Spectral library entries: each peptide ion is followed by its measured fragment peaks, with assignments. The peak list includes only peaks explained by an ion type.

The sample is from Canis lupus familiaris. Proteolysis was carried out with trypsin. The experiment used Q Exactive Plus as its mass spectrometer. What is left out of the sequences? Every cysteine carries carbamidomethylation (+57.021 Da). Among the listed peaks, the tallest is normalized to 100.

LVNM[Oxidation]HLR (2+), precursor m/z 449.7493
- [72.081, 53] immonium V
- [86.097, 100] immonium L/I
- [87.056, 4] immonium N
- [110.072, 19] immonium H
- [112.087, 3] immonium R-NH3
- [175.119, 23] y1
- [185.165, 56] a2
- [213.160, 11] b2
- [214.118, 3] int. VN
- [251.150, 2] int. HL
- [288.203, 8] y2
- [311.674, 5] y5-CH4SO²⁺
- [327.202, 3] b3
- [343.674, 8] y5²⁺
- [361.208, 5] y6-CH4SO²⁺
- [393.209, 5] y6²⁺
- [425.262, 11] y3
- [508.299, 7] y4-CH4SO
- [572.292, 3] y4
- [622.342, 42] y5-CH4SO
- [686.340, 14] y5
- [721.410, 7] y6-CH4SO
- [785.411, 3] y6
Certainty: almost certain

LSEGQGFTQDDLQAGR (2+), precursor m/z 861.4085
- [120.081, 12] immonium F
- [129.066, 8] int. AG
- [173.129, 12] a2
- [175.119, 18] y1
- [186.087, 27] int. GQ
- [189.086, 5] int. SE-CO
- [201.123, 17] b2
- [205.097, 5] int. GF
- [217.082, 19] int. SE
- [230.114, 3] int. TQ
- [232.140, 25] y2
- [243.108, 7] int. GQG
- [274.103, 10] int. SEG
- [288.134, 4] int. GFT-H2O
- [297.120, 17] int. EGQ-H2O
- [303.177, 41] y3
- [306.146, 3] int. GFT
- [312.155, 12] b3-H2O
- [315.130, 5] int. EGQ
- [372.152, 3] int. EGQG
- [402.162, 7] int. SEGQ
- [431.236, 24] y4
- [497.235, 4] b5-H2O
- [515.246, 3] b5
- [544.321, 44] y5
- [659.346, 40] y6
- [659.809, 3] y12-NH3²⁺
- [688.318, 3] y13-NH3²⁺
- [774.375, 35] y7
- [902.431, 36] y8
- [1003.481, 89] y9
- [1150.550, 32] y10
- [1189.553, 7] y11-H2O
- [1207.571, 100] y11
- [1335.634, 7] y12
- [1392.649, 23] y13
- [1521.700, 5] y14
Certainty: almost certain

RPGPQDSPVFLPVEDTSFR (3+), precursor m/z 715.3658
- [175.119, 13] y1
- [254.162, 10] b2
- [326.171, 6] b6²⁺
- [369.679, 5] b7²⁺
- [467.740, 5] b9²⁺
- [510.268, 24] y4
- [625.296, 13] y5
- [651.332, 10] b6
- [720.340, 10] b7-H2O
- [738.356, 14] b7
- [754.336, 28] y6
- [835.404, 16] b8
- [853.407, 15] y7
- [906.477, 15] a9
- [934.474, 38] b9
- [950.457, 100] y8
- [1053.547, 17] a10
- [1081.543, 37] b10
- [1166.629, 20] a11
- [1194.630, 13] b11
- [1210.612, 5] y10
Certainty: almost certain

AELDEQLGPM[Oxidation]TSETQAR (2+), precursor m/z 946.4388
- [173.092, 14] a2
- [175.119, 10] y1
- [201.087, 38] b2
- [214.156, 3] int. QL-CO
- [229.118, 11] int. LD
- [242.151, 3] int. QL
- [243.134, 3] int. EL
- [245.077, 14] int. DE
- [246.157, 9] y2
- [258.109, 11] int. EQ
- [314.170, 11] b3
- [353.183, 6] int. EQL-H2O
- [358.161, 10] int. ELD
- [371.193, 3] int. EQL
- [373.135, 18] int. DEQ
- [374.215, 6] y3
- [429.197, 14] b4
- [475.262, 15] y4
- [486.220, 12] int. LDEQ
- [518.743, 9] y9²⁺
- [558.240, 9] b5
- [603.792, 3] y11²⁺
- [604.303, 8] y5
- [658.817, 3] y12-H2O²⁺
- [686.300, 12] b6
- [691.340, 16] y6
- [792.386, 16] y7
- [799.381, 5] b7
- [875.423, 3] y8-CH4SO
- [972.475, 45] y9-CH4SO
- [1029.496, 100] y10-CH4SO
- [1036.474, 36] y9
- [1093.494, 89] y10
- [1142.578, 34] y11-CH4SO
- [1206.582, 30] y11
- [1270.632, 10] y12-CH4SO
- [1317.610, 3] y12-NH3
- [1334.644, 8] y12
- [1399.676, 4] y13-CH4SO
- [1463.674, 3] y13
- [1514.704, 7] y14-CH4SO
- [1578.714, 3] y14
Certainty: almost certain

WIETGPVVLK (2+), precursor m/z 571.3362
- [84.081, 19] immonium K-NH3
- [86.097, 99] immonium L/I
- [102.055, 11] immonium E
- [147.113, 47] y1
- [155.081, 5] int. GP
- [159.092, 100] immonium W
- [169.134, 10] int. PV-CO
- [197.129, 8] int. PV
- [254.150, 7] int. GPV
- [260.197, 33] y2
- [272.176, 88] a2
- [296.197, 4] int. PVV
- [300.173, 8] b2
- [353.219, 4] int. GPVV
- [355.197, 7] int. TGPV
- [359.265, 12] y3
- [555.387, 7] y5
- [612.409, 9] y6
- [713.457, 14] y7
- [824.493, 9] y8-H2O
- [842.497, 26] y8
- [955.579, 11] y9
Certainty: almost certain